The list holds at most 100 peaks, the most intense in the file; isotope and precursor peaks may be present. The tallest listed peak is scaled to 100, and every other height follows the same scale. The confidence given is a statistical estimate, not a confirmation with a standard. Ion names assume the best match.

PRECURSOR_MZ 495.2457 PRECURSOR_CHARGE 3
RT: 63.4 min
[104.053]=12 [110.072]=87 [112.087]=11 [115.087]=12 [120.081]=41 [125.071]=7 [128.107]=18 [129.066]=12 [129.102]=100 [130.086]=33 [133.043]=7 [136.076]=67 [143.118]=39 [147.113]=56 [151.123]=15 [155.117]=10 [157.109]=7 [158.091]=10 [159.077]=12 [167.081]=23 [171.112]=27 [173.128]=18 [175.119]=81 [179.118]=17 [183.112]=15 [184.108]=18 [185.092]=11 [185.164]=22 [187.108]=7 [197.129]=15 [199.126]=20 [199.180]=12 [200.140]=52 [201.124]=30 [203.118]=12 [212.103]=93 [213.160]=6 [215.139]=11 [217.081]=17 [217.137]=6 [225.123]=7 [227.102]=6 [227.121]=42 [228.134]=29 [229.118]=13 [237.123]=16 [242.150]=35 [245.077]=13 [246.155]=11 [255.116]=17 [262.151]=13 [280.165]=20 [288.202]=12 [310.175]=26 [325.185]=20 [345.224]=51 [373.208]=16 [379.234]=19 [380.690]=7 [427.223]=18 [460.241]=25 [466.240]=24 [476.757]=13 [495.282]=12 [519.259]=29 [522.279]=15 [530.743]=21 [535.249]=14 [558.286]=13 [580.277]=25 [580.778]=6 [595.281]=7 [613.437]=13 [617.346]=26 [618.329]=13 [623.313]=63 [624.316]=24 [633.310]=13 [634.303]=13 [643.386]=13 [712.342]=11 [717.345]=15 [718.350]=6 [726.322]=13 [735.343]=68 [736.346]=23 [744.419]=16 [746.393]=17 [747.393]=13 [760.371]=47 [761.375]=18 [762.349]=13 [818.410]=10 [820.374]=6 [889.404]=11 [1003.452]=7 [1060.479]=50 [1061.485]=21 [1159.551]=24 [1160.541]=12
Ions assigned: y1 at 175.119, y2 at 246.155, y3 at 345.224, y5 at 623.313, y6 at 760.371, y6 2+ at 380.690, y8 at 1003.452, y9 at 1060.479, y9 2+ at 530.743, y10 at 1159.551, y10 2+ at 580.277, b2 at 212.103, b3 at 325.185, y1-H2O at 157.109, y1-NH3 at 158.091, a2 at 184.108, immonium H at 110.072, immonium R-NH3 at 112.087, immonium Y at 136.076, y10 2+ isotope at 580.778, y5 isotope at 624.316, y6 isotope at 761.375, y9 isotope at 1061.485
Candidate: PNIVGNEHYDVAR
Match confidence: near certain
Other possibilities: none
Monoisotopic mass: 1482.7215 Da; Intensity explained: 34%; Bonds covered: 9 of 12; Measured neutral mass: 1482.715 Da; Termini: one end was not made by the enzyme

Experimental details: The sample originates from Mus musculus. Sample conditions: material: whole brain lysate immunoprecipitate; treatment: anti-Gαo IP, GDP; dose: 100 µM nucleotide; extract: gel plug in-gel tryptic digest. The protease here was trypsin. MS used: Q Exactive Plus.